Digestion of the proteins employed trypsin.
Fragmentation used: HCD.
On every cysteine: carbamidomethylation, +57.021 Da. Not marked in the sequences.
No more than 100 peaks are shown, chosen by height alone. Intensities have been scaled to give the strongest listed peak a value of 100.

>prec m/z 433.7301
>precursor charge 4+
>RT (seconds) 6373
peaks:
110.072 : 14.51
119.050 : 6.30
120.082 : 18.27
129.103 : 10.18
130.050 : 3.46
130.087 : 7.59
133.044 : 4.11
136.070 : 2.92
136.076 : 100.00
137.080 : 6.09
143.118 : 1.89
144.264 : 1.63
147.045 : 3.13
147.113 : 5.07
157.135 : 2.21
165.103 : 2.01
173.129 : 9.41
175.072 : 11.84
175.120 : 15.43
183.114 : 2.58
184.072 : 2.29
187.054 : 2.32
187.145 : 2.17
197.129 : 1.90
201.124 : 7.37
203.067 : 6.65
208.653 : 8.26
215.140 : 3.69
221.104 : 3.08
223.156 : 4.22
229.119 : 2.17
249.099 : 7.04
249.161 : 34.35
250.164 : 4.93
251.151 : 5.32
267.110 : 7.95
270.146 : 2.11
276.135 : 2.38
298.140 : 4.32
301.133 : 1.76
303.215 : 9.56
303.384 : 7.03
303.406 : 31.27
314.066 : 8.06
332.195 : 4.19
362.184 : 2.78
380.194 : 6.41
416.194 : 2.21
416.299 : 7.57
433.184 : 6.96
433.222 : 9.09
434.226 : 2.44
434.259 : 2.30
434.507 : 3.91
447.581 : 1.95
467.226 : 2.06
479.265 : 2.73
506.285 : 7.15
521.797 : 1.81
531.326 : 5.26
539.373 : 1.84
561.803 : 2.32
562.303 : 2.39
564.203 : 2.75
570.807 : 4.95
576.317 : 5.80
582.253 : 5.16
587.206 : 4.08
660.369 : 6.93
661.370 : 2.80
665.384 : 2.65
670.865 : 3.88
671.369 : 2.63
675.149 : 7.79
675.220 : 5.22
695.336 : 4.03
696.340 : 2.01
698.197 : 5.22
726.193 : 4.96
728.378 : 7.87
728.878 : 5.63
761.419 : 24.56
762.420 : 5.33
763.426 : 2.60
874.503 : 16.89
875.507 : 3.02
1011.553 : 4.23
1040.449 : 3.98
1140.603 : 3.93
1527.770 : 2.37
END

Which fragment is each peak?
ion	m/z
y1 +R	175.120
y2 +K	303.215
y3 +L	416.299
y3^2	208.653
y4 +D	531.326
y5 +E	660.369
y6 +T	761.419
y7 +L	874.503
y8 +H	1011.553
y8^2	506.285
y9 +E	1140.603
y9^2	570.807
y11^2 +SI	670.865
y11^3	447.581
y12^2 +D	728.378
y9-18^2	561.803
a2	249.161
internal SI-28	173.129
internal DS-28	175.072
internal SI-18	183.114
internal LT-28	187.145
internal LT-18	197.129
internal SI	201.124
internal DS	203.067
internal LT	215.140
internal HL-28	223.156
internal ID	229.119
internal EH-18	249.099
internal HL	251.151
internal EH	267.110
internal IEH-18	362.184
internal IEH	380.194
internal SIEH	467.226
Imm-H	110.072
Imm-Y	136.076
Imm-Y iso1	137.080
a2 iso1	250.164
y9-18^2 iso1	562.303
y5 iso1	661.370
y11^2 iso1	671.369
y12^2 iso1	728.878
y6 iso1	762.420
y6 iso2	763.426
y7 iso1	875.507

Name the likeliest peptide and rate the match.
YIDSIEHLTEDLKR (prob. 0.99)

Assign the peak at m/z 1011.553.
The peak at m/z 1011.553 is assigned to y8, which represents the last 8 residues (HLTEDLKR), charge 1+.